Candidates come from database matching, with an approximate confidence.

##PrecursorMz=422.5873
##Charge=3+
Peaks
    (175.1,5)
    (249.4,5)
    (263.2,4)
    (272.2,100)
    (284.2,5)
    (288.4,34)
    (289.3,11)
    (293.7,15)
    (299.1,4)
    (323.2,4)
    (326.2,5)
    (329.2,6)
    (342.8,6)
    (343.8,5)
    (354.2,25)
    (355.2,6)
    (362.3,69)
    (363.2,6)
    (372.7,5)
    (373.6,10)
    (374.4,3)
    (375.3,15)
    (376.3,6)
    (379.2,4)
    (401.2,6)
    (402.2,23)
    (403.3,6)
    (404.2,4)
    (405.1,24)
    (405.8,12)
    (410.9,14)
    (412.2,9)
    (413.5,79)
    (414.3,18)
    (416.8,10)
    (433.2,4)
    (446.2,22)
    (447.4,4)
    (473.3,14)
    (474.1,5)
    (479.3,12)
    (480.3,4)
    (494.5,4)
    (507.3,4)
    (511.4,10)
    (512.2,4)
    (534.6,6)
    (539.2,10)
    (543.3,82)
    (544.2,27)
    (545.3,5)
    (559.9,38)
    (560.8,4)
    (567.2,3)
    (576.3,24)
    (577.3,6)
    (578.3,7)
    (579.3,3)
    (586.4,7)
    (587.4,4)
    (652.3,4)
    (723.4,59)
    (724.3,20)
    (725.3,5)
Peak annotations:
175.1  y1 +R
375.3  y3 +SL
446.2  y4 +A
543.3  y5 +P
272.2  y5^2
433.2  y8^2 +PPK
511.4  y9^2 +R
559.9  y10^2 +P
373.6  y10^3
401.2  b3 +FPR
723.4  b6 +PPK
362.3  b6^2
410.9  b7^2 +P
402.2  b7-NH3^2 or b7-H2O^2
416.8  prec-H2O^3
447.4  y4 13C
544.2  y5 13C
724.3  b6 13C
Best candidate: FPRPPKPASLR
Estimated probability: 99%
Next best: none close
Chemical formula: C59H96N18O13 | Calculated monoisotopic mass: 1264.7404 Da | Matched intensity: 54% | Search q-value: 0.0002 | Source protein: 1,4-alpha-glucan branching enzyme (KP509_17G017100, A0A8T2SVY4) | Organism: Ceratopteris richardii | Precursor neutral mass: 1264.740 Da | Order taken from the database: P4-K6, S9-L10

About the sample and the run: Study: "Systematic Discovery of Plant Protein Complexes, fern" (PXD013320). Derived from Ceratopteris richardii. Conditions of this sample: run type: fraction series; material: frond extract; extract: native extract, size exclusion chromatography. Proteins were cut into peptides with trypsin. Which instrument? Orbitrap Fusion. Low-resolution MS/MS; allow 0.5 m/z on fragment masses.